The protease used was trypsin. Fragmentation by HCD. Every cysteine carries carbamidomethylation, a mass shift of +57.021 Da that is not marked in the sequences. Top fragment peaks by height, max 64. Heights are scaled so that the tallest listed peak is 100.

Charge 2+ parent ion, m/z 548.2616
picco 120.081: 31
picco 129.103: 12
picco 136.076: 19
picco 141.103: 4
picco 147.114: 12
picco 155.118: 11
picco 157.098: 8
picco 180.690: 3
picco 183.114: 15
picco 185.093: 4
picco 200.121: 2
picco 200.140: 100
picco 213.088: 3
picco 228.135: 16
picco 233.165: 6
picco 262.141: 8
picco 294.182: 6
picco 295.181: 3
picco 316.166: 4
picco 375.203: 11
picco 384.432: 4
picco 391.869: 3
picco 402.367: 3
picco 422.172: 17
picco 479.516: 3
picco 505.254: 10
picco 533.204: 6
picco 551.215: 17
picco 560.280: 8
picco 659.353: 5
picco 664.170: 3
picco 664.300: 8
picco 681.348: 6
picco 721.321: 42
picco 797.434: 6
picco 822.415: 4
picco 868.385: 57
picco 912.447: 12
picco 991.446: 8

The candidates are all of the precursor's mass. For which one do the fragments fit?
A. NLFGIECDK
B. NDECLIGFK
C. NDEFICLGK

A

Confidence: 99%
Ion assignments:
a2 200.14
y7 868.39
y6 721.32
immonium F 120.08
y3 422.17
y4 551.22
b2 228.14
y1-H2O 129.10
y1 147.11
b3 375.20
y2 262.14
y5 664.30
y4-H2O 533.20